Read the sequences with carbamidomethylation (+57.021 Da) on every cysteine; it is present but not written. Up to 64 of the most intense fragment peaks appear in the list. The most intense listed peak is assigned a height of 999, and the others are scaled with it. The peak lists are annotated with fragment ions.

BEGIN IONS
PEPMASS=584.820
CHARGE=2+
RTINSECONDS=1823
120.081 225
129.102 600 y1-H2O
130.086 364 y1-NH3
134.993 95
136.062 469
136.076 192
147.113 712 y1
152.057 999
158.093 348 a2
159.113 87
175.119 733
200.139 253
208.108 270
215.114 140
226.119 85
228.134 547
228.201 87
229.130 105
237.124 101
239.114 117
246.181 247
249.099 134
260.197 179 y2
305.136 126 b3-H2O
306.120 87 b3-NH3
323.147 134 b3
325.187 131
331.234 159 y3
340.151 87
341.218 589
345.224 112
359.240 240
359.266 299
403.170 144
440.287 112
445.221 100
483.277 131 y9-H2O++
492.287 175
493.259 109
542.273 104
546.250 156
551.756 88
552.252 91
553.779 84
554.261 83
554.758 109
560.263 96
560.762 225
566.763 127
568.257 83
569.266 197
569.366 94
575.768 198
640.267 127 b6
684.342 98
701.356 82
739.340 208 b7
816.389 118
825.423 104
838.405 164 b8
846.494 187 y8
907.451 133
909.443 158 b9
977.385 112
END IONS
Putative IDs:
  NAHTSEVVAIK (high)
Mods: none; Intensity explained: 28%; Taxon: Homo sapiens

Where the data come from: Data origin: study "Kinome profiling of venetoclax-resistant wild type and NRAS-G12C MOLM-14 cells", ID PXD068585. The biological material was derived from Homo sapiens. Sample details: strain: MOLM-14; material: cells; genotype: NRAS G12C; extract: multiplexed kinase inhibitor bead enrichment. Enzyme: trypsin. Fragment spectra were generated by HCD and measured on Q Exactive HF.